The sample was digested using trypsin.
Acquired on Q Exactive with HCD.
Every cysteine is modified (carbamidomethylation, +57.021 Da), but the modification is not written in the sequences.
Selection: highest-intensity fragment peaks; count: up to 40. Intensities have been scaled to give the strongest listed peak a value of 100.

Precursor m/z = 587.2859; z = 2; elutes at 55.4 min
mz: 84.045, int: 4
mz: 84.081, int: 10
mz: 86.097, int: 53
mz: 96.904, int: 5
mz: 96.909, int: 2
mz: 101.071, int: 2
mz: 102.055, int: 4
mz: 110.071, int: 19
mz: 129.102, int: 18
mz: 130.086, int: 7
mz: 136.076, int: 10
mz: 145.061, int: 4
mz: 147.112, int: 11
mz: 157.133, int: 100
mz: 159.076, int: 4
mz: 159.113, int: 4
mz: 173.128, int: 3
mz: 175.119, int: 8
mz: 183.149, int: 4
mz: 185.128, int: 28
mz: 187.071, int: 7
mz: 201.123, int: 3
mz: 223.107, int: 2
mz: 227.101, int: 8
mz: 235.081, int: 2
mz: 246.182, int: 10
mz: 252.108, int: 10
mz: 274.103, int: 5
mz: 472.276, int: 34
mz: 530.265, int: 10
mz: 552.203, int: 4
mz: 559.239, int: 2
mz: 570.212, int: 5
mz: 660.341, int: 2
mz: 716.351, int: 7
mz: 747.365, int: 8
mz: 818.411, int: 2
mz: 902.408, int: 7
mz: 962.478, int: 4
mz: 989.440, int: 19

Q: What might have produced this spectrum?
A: AISGEEDPEVK
Chance of being right: 99%

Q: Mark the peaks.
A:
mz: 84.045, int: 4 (imm. E-H2O)
mz: 84.081, int: 10 (imm. K-NH3)
mz: 86.097, int: 53 (imm. L/I)
mz: 96.904, int: 5 (unknown)
mz: 96.909, int: 2 (unknown)
mz: 101.071, int: 2 (unknown)
mz: 102.055, int: 4 (imm. E)
mz: 110.071, int: 19 (unknown)
mz: 129.102, int: 18 (y1-H2O)
mz: 130.086, int: 7 (y1-NH3)
mz: 136.076, int: 10 (unknown)
mz: 145.061, int: 4 (int. SG)
mz: 147.112, int: 11 (y1)
mz: 157.133, int: 100 (a2)
mz: 159.076, int: 4 (int. GE-CO)
mz: 159.113, int: 4 (unknown)
mz: 173.128, int: 3 (int. IS-CO)
mz: 175.119, int: 8 (unknown)
mz: 183.149, int: 4 (unknown)
mz: 185.128, int: 28 (b2)
mz: 187.071, int: 7 (int. GE)
mz: 201.123, int: 3 (int. IS)
mz: 223.107, int: 2 (unknown)
mz: 227.101, int: 8 (int. PE)
mz: 235.081, int: 2 (unknown)
mz: 246.182, int: 10 (y2)
mz: 252.108, int: 10 (unknown)
mz: 274.103, int: 5 (int. SGE)
mz: 472.276, int: 34 (y4)
mz: 530.265, int: 10 (unknown)
mz: 552.203, int: 4 (unknown)
mz: 559.239, int: 2 (unknown)
mz: 570.212, int: 5 (unknown)
mz: 660.341, int: 2 (unknown)
mz: 716.351, int: 7 (y6)
mz: 747.365, int: 8 (unknown)
mz: 818.411, int: 2 (unknown)
mz: 902.408, int: 7 (y8)
mz: 962.478, int: 4 (unknown)
mz: 989.440, int: 19 (y9)

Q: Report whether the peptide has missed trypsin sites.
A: Zero.

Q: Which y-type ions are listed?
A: y1, y2, y4, y6, y8 and y9.